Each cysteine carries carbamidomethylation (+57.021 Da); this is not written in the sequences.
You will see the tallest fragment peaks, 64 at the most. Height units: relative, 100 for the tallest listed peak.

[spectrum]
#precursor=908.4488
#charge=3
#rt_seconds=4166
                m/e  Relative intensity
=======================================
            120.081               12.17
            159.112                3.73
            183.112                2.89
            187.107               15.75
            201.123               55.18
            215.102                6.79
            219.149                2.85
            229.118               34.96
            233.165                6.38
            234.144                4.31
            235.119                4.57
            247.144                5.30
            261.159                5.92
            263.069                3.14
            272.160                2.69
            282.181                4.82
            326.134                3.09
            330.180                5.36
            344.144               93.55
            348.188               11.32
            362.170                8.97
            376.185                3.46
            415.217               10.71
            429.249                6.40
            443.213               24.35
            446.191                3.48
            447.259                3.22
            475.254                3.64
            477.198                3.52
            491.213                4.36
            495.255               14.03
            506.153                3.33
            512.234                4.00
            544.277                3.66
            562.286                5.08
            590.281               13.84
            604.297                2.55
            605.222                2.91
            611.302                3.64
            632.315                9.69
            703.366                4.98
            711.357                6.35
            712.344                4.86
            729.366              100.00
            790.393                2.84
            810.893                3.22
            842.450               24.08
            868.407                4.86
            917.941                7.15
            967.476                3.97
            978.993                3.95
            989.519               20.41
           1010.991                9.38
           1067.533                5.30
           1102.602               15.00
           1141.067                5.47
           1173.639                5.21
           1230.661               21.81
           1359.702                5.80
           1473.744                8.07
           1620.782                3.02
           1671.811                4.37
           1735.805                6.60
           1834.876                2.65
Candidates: {"DLDVFLSVVDM[Oxidation]NEGALFLPHFNSK": "99%"}
PTMs: oxidation on M11
Chemical formula: C124H187N29O38S
Mass error: -2.5 ppm
Explained intensity: 93%
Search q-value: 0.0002
Residues whose order the peaks leave open: D1-L2, S23-K24
Identified fragments: immonium F at 120.081 | int SV-CO at 159.112 | int SV at 187.107 | a2 at 201.123 | int DV at 215.102 | int VF-CO at 219.149 | b2 at 229.118 | int FL-CO at 233.165 | y2 at 234.144 | int PH at 235.119 | int VF at 247.144 | int FL at 261.159 | int DM[Oxidation] at 263.069 | b3-H2O at 326.134 | y3-H2O at 330.180 | b3 at 344.144 | y3 at 348.188 | int DVF at 362.170 | a4 at 415.217 | b4 at 443.213 | int VFLS at 447.259 | int LDVF at 475.254 | y4 at 495.255 | int DM[Oxidation]NE at 506.153 | a5 at 562.286 | b5 at 590.281 | y5 at 632.315 | b6 at 703.366 | y6-H2O at 711.357 | y6-NH3 at 712.344 | y6 at 729.366 | b7 at 790.393 | y14++ at 810.893 | y7 at 842.450 | y15++ at 868.407 | y16++ at 917.941 | y17++ at 967.476 | y18-CH4SO++ at 978.993 | y8 at 989.519 | y18++ at 1010.991 | y19++ at 1067.533 | y9 at 1102.602 | y20++ at 1141.067 | y10 at 1173.639 | y11 at 1230.661 | y12 at 1359.702 | y13 at 1473.744 | y14 at 1620.782 | y15-CH4SO at 1671.811 | y15 at 1735.805 | y16 at 1834.876

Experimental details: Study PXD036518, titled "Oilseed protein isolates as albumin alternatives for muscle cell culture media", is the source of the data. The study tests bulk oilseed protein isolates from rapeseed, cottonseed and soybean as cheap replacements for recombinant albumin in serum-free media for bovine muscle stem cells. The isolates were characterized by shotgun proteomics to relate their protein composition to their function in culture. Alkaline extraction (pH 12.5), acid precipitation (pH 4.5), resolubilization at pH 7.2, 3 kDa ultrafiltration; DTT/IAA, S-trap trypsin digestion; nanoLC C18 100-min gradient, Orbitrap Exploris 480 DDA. Conditions of this sample: organism: Glycine max; material: soybean protein isolate; extract: alkaline extraction, acid precipitation, soluble at pH 7.2, ultrafiltration 3 kDa. Protease for the digest: trypsin. Acquisition details: instrument Orbitrap Exploris 480, fragmentation HCD.